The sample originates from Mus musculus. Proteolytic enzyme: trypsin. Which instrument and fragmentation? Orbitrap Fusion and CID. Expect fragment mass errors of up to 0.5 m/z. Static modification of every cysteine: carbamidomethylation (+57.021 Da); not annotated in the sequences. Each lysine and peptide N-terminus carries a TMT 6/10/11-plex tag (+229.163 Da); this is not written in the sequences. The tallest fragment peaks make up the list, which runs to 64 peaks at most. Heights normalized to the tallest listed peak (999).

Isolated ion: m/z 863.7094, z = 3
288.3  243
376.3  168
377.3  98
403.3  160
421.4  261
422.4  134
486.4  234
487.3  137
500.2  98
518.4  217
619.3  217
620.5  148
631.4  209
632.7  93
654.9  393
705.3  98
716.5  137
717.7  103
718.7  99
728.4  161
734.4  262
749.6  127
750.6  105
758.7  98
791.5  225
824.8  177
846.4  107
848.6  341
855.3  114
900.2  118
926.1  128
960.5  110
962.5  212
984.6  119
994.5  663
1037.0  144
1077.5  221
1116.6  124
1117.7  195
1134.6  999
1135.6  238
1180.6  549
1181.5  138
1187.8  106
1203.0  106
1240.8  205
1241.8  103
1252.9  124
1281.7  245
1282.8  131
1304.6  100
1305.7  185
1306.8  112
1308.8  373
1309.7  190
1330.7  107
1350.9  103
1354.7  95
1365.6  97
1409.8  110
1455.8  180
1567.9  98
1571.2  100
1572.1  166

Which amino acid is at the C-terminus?
R (arginine).

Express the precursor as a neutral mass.
In daltons, 2588.106, from (m/z − 1.00728) × 3.

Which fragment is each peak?
288.3 y2+
403.3 y3+
518.4 y4+
631.4 y5+
791.5 y6+
848.6 y7+
962.5 y8+
1077.5 y9+
1134.6 y10+
1281.7 y11+
1409.8 y13+
705.3 y13++
734.4 b4+
994.5 b6+
1180.6 b7+
1308.8 b9+
654.9 b9++
1455.8 b10+
728.4 b10++
900.2 b14++
716.5 b4-H2O+
1135.6 y10+ 13C
1181.5 b7+ 13C
1282.8 y11+ 13C
1309.7 b9+ 13C

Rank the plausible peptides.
{"MCVNMEWGAFGDNGCLDDLR": "firm, 99%"}

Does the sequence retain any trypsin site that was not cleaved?
It has none.

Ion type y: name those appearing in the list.
y2, y3, y4, y5, y6, y7, y8, y9, y10, y11 and y13.

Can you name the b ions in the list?
b4, b6, b7, b9, b10 and b14.